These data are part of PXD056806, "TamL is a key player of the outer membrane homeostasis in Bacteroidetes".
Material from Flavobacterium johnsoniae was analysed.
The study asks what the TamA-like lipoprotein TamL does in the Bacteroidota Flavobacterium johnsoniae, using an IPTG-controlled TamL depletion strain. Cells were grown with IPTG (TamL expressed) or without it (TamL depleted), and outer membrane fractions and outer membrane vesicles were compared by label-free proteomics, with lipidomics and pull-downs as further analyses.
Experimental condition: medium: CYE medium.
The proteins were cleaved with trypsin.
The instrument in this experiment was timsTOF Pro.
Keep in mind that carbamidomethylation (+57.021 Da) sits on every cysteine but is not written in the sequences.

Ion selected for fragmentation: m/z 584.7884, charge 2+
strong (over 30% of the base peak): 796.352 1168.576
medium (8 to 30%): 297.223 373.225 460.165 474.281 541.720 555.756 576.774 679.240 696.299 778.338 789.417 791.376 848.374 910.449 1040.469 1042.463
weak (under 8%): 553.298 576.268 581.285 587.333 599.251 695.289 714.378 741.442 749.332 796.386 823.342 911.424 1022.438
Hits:
1. KMITDCSVSK: good, 90%
Chemical formula: C47H85N13O17S2
Intensity explained: 51%
Cleavages seen: 4 of 9
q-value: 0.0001
Neutral mass: 1167.562 Da
Residues the ladder does not order: M2-I3, D5-C6, S7-K10
What each peak is: 796.35: y7 | 1040.47: y9 | 373.23: b3 | 474.28: b4 | 749.33: b6 | 778.34: y7-H2O | 576.27: p-NH3++ | 1168.58: p